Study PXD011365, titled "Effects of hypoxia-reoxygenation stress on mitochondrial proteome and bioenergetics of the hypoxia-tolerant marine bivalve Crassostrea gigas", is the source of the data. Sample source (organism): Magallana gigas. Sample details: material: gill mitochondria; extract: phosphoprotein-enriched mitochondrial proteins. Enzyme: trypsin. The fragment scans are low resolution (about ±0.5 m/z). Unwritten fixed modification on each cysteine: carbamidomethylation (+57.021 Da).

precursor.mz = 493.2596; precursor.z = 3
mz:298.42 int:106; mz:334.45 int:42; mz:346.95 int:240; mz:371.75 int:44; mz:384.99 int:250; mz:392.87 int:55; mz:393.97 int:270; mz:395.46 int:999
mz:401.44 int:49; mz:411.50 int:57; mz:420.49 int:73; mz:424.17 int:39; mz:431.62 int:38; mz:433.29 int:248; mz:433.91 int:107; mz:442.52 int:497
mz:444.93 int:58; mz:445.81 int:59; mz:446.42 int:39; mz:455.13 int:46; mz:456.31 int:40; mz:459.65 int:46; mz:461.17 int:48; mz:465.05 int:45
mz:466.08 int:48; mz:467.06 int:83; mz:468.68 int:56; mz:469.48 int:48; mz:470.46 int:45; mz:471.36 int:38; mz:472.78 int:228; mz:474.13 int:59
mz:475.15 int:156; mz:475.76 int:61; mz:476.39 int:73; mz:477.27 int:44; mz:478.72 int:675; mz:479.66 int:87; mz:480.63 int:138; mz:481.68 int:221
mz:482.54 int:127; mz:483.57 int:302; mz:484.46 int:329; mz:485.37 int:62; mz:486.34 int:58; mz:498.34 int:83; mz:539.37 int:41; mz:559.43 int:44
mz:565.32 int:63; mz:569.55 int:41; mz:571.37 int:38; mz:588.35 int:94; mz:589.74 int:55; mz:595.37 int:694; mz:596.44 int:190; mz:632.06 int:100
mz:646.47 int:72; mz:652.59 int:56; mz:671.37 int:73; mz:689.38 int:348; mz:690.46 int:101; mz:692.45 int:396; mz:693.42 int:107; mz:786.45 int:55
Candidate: SKKEDTPPPPPER
Estimated confidence: firm, 99%
Chemical formula: C64H104N18O22
Calculated monoisotopic mass: 1476.7573 Da
Explained intensity: 51%
Backbone bonds with an ion: 7 of 12
Order not fixed by the main ion series: S1-K2, K3-D5, P11-R13
Fragment ions: y_5²⁺ = 298.42; y_6²⁺ = 346.95; b_7²⁺ = 393.97; y_7²⁺ = 395.46; b_8-H2O²⁺ = 433.29; b_8²⁺ = 442.52; y_8²⁺ = 445.81; y_4 = 498.34; b_10²⁺ = 539.37; b_5 = 588.35; y_5 = 595.37; y_5+i = 596.44; y_11²⁺ = 632.06; b_6 = 689.38; b_6+i = 690.46; y_6 = 692.45; y_6+i = 693.42; b_7 = 786.45